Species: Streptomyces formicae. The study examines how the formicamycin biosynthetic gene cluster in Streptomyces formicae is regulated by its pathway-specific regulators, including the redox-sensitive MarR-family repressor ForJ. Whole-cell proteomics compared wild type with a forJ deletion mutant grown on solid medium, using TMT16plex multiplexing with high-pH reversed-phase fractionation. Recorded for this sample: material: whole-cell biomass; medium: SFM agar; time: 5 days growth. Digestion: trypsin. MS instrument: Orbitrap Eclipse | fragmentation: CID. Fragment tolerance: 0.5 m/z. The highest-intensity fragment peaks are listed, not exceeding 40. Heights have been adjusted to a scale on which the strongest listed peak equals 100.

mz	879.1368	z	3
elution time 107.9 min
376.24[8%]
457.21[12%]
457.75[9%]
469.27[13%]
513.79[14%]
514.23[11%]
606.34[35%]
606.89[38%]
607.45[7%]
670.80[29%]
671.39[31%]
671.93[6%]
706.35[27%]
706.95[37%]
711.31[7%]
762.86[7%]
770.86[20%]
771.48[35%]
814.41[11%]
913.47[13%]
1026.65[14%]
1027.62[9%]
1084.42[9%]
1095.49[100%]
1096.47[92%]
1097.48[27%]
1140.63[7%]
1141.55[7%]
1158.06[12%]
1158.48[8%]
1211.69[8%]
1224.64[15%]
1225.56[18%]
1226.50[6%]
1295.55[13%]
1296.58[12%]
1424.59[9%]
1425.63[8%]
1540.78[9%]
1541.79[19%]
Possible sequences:
1. (+304.21)-APLLDVLNAEAEPSAEELFFR, 99%
Modified residues: a TMTpro tag on the N-terminus
Theoretical neutral mass: 2634.3866 Da
Cleavages seen: 12 of 20
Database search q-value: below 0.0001
From protein: Uncharacterized protein (KY5_4965, A0A291QEV2)
Position in protein: 138-158
Taxon: Streptomyces formicae
Precursor neutral mass: 2634.389 Da
Order not fixed by the main ion series: P2-D5, P13-E16, E17-L18, F20-R21
Identified fragments:
mz,ion
1095.49,y9
606.34,b9^2+
670.80,b10^2+
706.35,b11^2+
770.86,b12^2+
1224.64,y10
1026.65,b7
513.79,b7^2+
913.47,b6
1295.55,y11
469.27,y3
1296.58,y11 13C
1158.06,b19^2+
457.21,b6^2+
814.41,b5
1540.78,b12
1424.59,y12
1084.42,b18^2+
1211.69,b9
1425.63,y12 13C
376.24,b1
711.31,y5
1140.63,b8